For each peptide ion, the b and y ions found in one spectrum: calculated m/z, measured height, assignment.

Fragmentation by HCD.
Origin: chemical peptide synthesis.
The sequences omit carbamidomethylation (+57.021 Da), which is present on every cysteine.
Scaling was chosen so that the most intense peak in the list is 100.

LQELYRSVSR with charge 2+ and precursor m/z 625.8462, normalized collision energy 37
175.119 100 y1
242.150 94 b2
262.151 15 y2
361.219 11 y3
371.193 50 b3
440.754 55 y7++
448.251 44 y4
484.277 5 b4
505.275 11 y8++
569.304 34 y9++
604.353 4 y5
767.416 6 y6
803.441 8 b6
880.500 4 y7
890.473 6 b7
989.541 8 b8
1009.543 11 y8
1076.573 18 b9

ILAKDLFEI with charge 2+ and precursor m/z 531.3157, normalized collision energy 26
132.102 49 y1
227.175 45 b2
261.145 10 y2
298.213 3 b3
401.247 4 b7++
408.213 3 y3
426.307 1 b4
465.768 15 b8++
474.774 2 y8++
541.334 5 b5
654.419 14 b6
764.419 7 y6
801.487 45 b7
835.456 100 y7
930.529 65 b8
948.540 30 y8

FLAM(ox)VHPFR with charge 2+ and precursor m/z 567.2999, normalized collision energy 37
175.119 31 y1
261.160 40 b2
278.653 16 y4++
322.187 5 y2
328.187 6 y5++
332.197 18 b3
401.705 8 y6++
419.240 100 y3
437.224 18 y7++
479.232 6 b4
493.766 5 y8++
556.299 63 y4
578.301 2 b5
655.367 40 y5
802.403 11 y6
873.440 24 y7
986.524 2 y8

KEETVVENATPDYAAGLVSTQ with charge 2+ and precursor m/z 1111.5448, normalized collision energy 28
147.076 58 y1
248.124 46 y2
335.156 40 y3
387.187 10 b3
434.225 31 y4
547.309 9 y5
587.304 30 b5
604.330 15 y6
675.367 16 y7
686.372 31 b6
738.846 18 b13++
774.365 14 b14++
809.883 10 b15++
815.415 24 b7
838.394 58 b16++
894.936 26 b17++
929.457 13 b8
1000.495 37 b9
1101.542 100 b10
1121.547 62 y11
1222.595 10 y12
1547.722 7 b14

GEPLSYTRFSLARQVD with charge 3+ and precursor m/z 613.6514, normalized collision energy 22
134.045 4 y1
187.071 24 b2
233.113 1 y2
284.124 3 b3
351.201 1 y6++
397.208 3 b4
452.730 1 b8++
484.240 2 b5
517.273 1 y4
526.264 2 b9++
546.301 4 y9++
569.780 2 b10++
588.310 4 y5
596.825 6 y10++
626.322 1 b11++
678.357 14 y11++
701.394 1 y6
721.873 45 y12++
778.415 17 y13++
788.426 2 y7
803.920 1 b14++
826.941 100 y14++
853.455 3 b15++
935.495 1 y8

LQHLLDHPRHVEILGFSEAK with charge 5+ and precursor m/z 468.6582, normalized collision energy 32
147.113 32 y1
217.616 5 y4++
218.150 55 y2
242.150 20 b2
291.150 5 y5++
347.193 12 y3
379.209 18 b3
416.563 7 b10+++
429.235 2 b7++
434.225 84 y4
449.586 5 b11+++
492.293 8 b4
492.600 66 b12+++
530.295 20 b13+++
555.812 3 b9++
605.377 6 b5
624.341 24 b10++
638.314 41 y6
673.876 16 b11++
720.404 17 b6
738.397 100 b12++
794.939 22 b13++
857.463 4 b7
879.992 5 b15++

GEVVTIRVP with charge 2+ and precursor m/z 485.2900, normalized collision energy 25
116.071 19 y1
187.071 27 b2
286.140 41 b3
371.240 12 y3
484.324 20 y4
585.372 100 y5
684.440 72 y6
755.441 13 b7
783.509 26 y7
854.509 20 b8

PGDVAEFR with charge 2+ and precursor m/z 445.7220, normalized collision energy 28
155.081 23 b2
175.119 7 y1
270.108 44 b3
311.171 1 y5++
322.187 32 y2
369.177 15 b4
440.214 5 b5
451.230 13 y3
522.267 54 y4
569.257 5 b6
621.336 27 y5
716.325 1 b7
736.362 37 y6
793.384 100 y7

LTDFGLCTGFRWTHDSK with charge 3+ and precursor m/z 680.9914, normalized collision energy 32
147.113 28 y1
215.139 43 b2
234.145 34 y2
330.166 21 b3
349.172 15 y3
486.231 14 y4
587.278 5 y5
617.802 6 y10++
697.817 26 y11++
754.359 17 y12++
782.870 74 y13++
856.404 70 y14++
913.918 100 y15++
929.459 5 y7
964.441 52 y16++
965.440 34 b9
1133.549 12 y9

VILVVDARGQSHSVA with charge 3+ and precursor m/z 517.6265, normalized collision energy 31
189.123 3 y2
213.160 53 b2
326.244 12 b3
413.214 3 y4
456.736 13 y9++
514.249 6 y10++
563.784 23 y11++
613.318 30 y12++
669.860 100 y13++
726.402 15 y14++

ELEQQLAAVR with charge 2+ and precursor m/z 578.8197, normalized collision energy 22
175.119 46 y1
243.134 26 b2
274.187 36 y2
329.206 2 y6++
345.224 82 y3
372.177 14 b3
393.235 25 y7++
416.262 100 y4
457.756 35 y8++
500.235 8 b4
514.298 8 y9++
529.346 74 y5
628.294 11 b5
657.404 64 y6
741.378 11 b6
785.463 47 y7
812.415 10 b7
883.452 6 b8
914.505 44 y8
982.520 9 b9
1027.589 1 y9

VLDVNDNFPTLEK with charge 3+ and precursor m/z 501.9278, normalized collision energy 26
147.113 28 y1
213.160 79 b2
276.155 36 y2
294.174 14 y5++
328.187 55 b3
367.708 10 y6++
389.239 5 y3
427.255 23 b4
539.264 8 y9++
541.298 15 b5
587.340 100 y5
656.325 46 b6
734.408 20 y6
770.368 87 b7
848.451 7 y7
917.436 6 b8
963.478 10 y8
1077.521 19 y9

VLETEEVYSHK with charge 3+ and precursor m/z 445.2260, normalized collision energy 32
147.113 16 y1
213.160 48 b2
267.637 6 y4++
284.172 41 y2
317.171 3 y5++
342.202 6 b3
371.204 58 y3
381.693 2 y6++
443.250 4 b4
446.214 3 y7++
496.738 16 y8++
534.267 100 y4
561.259 9 y9++
572.293 4 b5
617.801 3 y10++
633.336 54 y5
701.335 4 b6
762.378 48 y6
891.421 31 y7
992.468 40 y8
1121.511 7 y9

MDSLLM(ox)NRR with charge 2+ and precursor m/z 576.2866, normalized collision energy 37
175.119 100 y1
247.075 43 b2
334.107 61 b3
445.263 87 y3
447.191 13 b4
453.253 38 y7++
560.275 6 b5